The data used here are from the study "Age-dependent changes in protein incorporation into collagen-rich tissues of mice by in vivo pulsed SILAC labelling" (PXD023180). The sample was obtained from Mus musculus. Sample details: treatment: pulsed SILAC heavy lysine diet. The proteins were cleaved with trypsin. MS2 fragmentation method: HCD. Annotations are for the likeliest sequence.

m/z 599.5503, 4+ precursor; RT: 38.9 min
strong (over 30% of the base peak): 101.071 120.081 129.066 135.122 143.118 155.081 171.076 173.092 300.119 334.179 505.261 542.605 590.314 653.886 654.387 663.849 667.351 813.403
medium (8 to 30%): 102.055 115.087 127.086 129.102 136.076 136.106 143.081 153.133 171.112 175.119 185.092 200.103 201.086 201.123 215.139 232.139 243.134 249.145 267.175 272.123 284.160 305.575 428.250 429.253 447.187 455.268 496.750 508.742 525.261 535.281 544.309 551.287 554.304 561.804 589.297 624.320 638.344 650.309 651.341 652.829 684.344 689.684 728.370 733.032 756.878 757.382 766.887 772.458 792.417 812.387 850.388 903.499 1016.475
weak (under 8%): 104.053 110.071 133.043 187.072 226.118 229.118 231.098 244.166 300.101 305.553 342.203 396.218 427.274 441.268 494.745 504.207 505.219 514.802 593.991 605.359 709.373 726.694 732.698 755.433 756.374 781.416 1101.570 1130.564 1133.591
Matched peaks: y1 +K(+6.02) (153.133), y2 +N (267.175), y3 +E (396.218), y4 +E (525.261), y5 +L (638.344), y6 +K(+6.02) (772.458), y7 +M (903.499), y9 +TE (1133.591), y10^2+ +N (624.320), y11^2+ +G (652.829), y12^2+ +I (709.373), y13^2+ +D (766.887), y15^3+ +K(+6.02)L (593.991), y17^3+ +GD (651.341), y18^3+ +D (689.684), y19^3+ +E (732.698), y20^3+ +A (756.374), b2 +GA (129.066), b3 +A (200.103), y1-H2O (135.122), y1-NH3 (136.106), y6-NH3 (755.433), a2 (101.071), int(AAE) (272.123), int(LDI) (342.203), immonium E (102.055), immonium M (104.053), y19^3+ M+1 (733.032)
Ranking:
1. GAAEDGDK(+6.02)LDIGNTEMK(+6.02)LEENK(+6.02) - 99%
Chemical formula: C79[13C]18H161N27O40S; Error: +0.1 ppm; Backbone bonds with an ion: 17 of 21; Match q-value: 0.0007; From protein: B-cell receptor-associated protein 31 (Bcap31, Q61335); Protein positions: 160-181; Residues whose order the peaks leave open: G1-A2, G6-D7, K8-L9, T14-E15